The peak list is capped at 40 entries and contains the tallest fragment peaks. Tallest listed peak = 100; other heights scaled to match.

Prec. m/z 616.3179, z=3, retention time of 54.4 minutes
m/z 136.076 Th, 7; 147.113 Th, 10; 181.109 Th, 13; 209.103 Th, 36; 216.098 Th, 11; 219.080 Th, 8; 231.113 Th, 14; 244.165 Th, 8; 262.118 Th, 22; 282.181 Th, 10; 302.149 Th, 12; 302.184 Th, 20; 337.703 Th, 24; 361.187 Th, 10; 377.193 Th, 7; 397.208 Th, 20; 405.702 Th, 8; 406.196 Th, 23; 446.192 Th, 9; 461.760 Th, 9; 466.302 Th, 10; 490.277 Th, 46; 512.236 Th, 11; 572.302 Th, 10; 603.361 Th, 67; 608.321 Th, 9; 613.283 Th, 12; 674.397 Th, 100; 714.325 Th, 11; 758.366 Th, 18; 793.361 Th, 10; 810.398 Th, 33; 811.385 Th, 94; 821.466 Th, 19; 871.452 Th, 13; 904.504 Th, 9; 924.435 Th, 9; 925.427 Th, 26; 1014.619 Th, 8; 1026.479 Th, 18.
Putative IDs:
  HAPALLAFTNPTTN[+0.9840]SYK | 99%
Modifications: deamidation on N14; Formula: C84H127N21O26; Calculated monoisotopic mass: 1845.9261 Da; Bonds covered: 13 of 16; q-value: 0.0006; From protein: Glutamine synthetase (glnA, P77961); Position in protein: 307-323; Taxon: Synechocystis sp.; Order not shown by the fragments: H1-A2, P3-A4, S15-Y16
Identified fragments:
m/z 136.076 Th, 7 "Imm-Y"; 147.113 Th, 10 "y1"; 181.109 Th, 13 "a2"; 209.103 Th, 36 "b2"; 216.098 Th, 11 "internal TN"; 219.080 Th, 8 "unknown"; 231.113 Th, 14 "unknown"; 244.165 Th, 8 "unknown"; 262.118 Th, 22 "unknown"; 282.181 Th, 10 "internal PAL"; 302.149 Th, 12 "unknown"; 302.184 Th, 20 "b6^2"; 337.703 Th, 24 "b7^2"; 361.187 Th, 10 "unknown"; 377.193 Th, 7 "b4"; 397.208 Th, 20 "y3"; 405.702 Th, 8 "unknown"; 406.196 Th, 23 "y7^2"; 446.192 Th, 9 "unknown"; 461.760 Th, 9 "b9^2"; 466.302 Th, 10 "internal PALLA"; 490.277 Th, 46 "b5"; 512.236 Th, 11 "y4"; 572.302 Th, 10 "unknown"; 603.361 Th, 67 "b6"; 608.321 Th, 9 "unknown"; 613.283 Th, 12 "y5"; 674.397 Th, 100 "b7"; 714.325 Th, 11 "y6"; 758.366 Th, 18 "unknown"; 793.361 Th, 10 "unknown"; 810.398 Th, 33 "unknown"; 811.385 Th, 94 "y7"; 821.466 Th, 19 "b8"; 871.452 Th, 13 "unknown"; 904.504 Th, 9 "b9-H2O"; 924.435 Th, 9 "unknown"; 925.427 Th, 26 "y8"; 1014.619 Th, 8 "unknown"; 1026.479 Th, 18 "y9".

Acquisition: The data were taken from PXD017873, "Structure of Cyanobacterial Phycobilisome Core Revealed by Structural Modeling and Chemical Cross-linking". Species sampled: Synechocystis sp. PCC 6803 substr. GT-S. Sample details: treatment: BS3 chemical cross-linking. Digestion was done with trypsin. Analysis was carried out on Q Exactive HF.